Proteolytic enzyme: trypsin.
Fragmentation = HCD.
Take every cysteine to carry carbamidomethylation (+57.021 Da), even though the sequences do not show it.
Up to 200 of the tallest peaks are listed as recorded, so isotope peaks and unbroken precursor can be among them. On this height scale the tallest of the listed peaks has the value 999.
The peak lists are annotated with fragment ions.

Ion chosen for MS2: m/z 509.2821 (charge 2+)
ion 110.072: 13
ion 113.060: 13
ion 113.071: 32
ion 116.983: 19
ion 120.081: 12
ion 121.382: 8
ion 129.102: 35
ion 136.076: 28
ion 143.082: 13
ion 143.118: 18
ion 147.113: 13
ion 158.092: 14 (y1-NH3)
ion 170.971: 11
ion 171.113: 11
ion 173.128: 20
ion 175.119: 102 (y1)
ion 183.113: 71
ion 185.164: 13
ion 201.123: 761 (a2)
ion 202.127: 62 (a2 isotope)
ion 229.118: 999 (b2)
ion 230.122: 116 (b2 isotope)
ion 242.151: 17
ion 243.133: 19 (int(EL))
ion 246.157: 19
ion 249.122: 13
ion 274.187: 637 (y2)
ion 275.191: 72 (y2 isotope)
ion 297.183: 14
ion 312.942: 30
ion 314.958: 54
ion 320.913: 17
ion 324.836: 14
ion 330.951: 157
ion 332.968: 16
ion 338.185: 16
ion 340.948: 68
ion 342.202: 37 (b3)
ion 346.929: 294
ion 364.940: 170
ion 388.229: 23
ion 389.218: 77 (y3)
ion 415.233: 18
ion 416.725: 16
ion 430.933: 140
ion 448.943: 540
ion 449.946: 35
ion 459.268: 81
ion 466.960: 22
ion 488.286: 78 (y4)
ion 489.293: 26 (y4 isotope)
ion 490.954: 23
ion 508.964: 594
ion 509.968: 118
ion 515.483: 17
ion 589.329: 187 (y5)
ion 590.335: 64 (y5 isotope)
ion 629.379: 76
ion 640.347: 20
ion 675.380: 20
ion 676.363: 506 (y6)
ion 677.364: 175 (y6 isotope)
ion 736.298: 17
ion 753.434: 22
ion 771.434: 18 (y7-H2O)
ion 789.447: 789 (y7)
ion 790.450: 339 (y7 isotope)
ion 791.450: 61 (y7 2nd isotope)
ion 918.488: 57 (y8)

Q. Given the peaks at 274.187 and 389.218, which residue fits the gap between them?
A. Spacing 115.031 -> asparagine (N) with deamidation, residue mass 115.027.

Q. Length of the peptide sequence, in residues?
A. 9 residues long.

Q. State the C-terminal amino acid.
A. R, that is, arginine.

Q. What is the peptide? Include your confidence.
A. VELSTVN(deam)VR 99%

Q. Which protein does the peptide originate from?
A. Small ribosomal subunit protein mS31 (MRPS31, Q92665), residues 108 to 116.

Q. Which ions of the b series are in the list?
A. b2 and b3.

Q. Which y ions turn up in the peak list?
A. y1, y2, y3, y4, y5, y6, y7 and y8.